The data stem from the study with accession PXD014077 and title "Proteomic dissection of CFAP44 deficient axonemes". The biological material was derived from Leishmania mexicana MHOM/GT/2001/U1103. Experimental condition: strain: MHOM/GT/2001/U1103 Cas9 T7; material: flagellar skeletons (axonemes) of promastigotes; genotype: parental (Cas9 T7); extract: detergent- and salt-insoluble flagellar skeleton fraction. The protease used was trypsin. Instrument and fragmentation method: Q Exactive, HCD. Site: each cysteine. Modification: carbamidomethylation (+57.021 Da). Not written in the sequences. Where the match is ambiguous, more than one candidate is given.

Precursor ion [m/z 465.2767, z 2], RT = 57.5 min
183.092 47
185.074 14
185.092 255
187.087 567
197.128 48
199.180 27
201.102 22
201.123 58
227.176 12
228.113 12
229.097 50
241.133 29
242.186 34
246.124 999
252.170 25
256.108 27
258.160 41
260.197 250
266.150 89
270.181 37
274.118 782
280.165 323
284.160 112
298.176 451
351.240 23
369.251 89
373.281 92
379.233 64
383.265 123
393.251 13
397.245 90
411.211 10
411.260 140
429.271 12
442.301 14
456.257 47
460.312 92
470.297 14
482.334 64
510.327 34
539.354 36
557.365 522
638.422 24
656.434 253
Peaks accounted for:
* 260.197 = y2
* 373.281 = y3
* 460.312 = y4
* 557.365 = y5
* 656.434 = y6
* 274.118 = b2
* 242.186 = y2-H2O
* 442.301 = y4-H2O
* 539.354 = y5-H2O
* 270.181 = y5-H2O^2
* 638.422 = y6-H2O
* 256.108 = b2-H2O
* 246.124 = a2
* 185.092 = internal PS
* 197.128 = internal VP
* 199.180 = internal IL-CO
* 201.123 = internal SI
* 227.176 = internal IL
* 266.150 = internal VPS-H2O
* 280.165 = internal PSI-H2O
* 284.160 = internal VPS
* 298.176 = internal PSI
* 397.245 = internal VPSI
* 411.260 = internal PSIL
Assignment: SWVPSILK
How sure: very high
Mods: none
Bonds covered: 5 of 7
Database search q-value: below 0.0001
From protein: Phosphatidylinositol 4-phosphate 5-kinase (LMXM_05_1080, E9AKL5)
Protein positions: 401-408
Measured neutral mass: 928.539 Da
Order not shown by the fragments: S1-W2, L7-K8